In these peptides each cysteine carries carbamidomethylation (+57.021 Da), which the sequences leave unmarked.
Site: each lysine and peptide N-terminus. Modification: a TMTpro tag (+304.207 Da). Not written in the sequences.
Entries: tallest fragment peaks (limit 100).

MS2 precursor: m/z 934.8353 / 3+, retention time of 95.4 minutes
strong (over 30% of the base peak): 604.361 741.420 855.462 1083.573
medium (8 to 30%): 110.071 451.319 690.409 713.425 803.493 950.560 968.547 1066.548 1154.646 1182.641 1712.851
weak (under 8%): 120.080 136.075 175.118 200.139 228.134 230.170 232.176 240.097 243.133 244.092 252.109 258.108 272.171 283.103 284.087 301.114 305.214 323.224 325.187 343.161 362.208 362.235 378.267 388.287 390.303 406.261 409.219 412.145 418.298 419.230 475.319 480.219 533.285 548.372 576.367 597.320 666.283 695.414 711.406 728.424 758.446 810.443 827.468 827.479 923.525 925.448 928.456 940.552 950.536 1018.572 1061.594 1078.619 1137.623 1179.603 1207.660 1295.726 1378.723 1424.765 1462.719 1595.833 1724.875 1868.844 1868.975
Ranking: {"LGEHNIDVLEGNEQFIN(-nh3)AAK": "possible"}
Peak identities: 110.071 = imm H; 120.080 = imm F; 200.139 = int NI-CO; 228.134 = int NI; 240.097 = int N(-nh3)AA; 243.133 = int LE; 244.092 = int NE; 252.109 = int HN; 258.108 = int EQ; 283.103 = int EGN-H2O; 301.114 = int EGN; 305.214 = cleaved tag; 343.161 = int NID; 362.208 = b4-H2O++; 390.303 = a1; 418.298 = b1; 419.230 = b5-H2O++; 451.319 = y1; 475.319 = b2; 480.219 = int HNID; 533.285 = b7-H2O++; 576.367 = a3; 604.361 = b3; 690.409 = y4; 713.425 = a4; 741.420 = b4; 803.493 = y5; 827.468 = a5; 855.462 = b5; 940.552 = a6; 950.536 = b6-H2O; 950.560 = y6; 968.547 = b6; 1061.594 = y7-NH3; 1066.548 = b7-NH3; 1078.619 = y7; 1083.573 = b7; 1154.646 = a8; 1182.641 = b8; 1207.660 = y8; 1295.726 = b9; 1378.723 = y10; 1424.765 = b10; 1595.833 = b12; 1724.875 = b13

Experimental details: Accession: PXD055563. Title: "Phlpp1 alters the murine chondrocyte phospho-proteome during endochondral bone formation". Organism: Mus musculus. Protein digestion was performed with trypsin. The mass spectrometer used for acquisition was Orbitrap Fusion Lumos.